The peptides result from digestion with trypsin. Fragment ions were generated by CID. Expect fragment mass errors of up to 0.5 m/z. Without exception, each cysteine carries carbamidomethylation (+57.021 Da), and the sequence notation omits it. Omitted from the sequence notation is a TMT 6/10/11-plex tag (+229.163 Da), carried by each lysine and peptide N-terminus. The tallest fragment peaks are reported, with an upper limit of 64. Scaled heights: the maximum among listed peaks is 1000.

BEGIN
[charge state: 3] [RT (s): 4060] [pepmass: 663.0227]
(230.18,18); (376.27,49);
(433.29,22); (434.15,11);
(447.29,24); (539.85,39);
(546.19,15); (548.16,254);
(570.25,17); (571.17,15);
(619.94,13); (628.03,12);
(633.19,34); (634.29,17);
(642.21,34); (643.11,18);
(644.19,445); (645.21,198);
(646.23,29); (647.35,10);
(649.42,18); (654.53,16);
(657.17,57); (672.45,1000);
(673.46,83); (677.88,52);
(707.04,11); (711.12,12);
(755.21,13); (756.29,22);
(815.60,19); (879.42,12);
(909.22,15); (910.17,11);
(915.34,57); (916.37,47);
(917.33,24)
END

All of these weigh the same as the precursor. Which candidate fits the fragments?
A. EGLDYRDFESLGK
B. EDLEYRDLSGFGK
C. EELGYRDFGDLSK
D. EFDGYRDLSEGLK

A, that is, EGLDYRDFESLGK.

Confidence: near certain, 99%
Annotated peaks:
m/z 376.27: y1
m/z 433.29: y2
m/z 633.19: y4
m/z 672.45: y9++
m/z 644.19: b4
m/z 539.85: b7++
m/z 677.88: b9++
m/z 657.17: precursor-H2O+++
m/z 634.29: y4 iso1
m/z 645.21: b4 iso1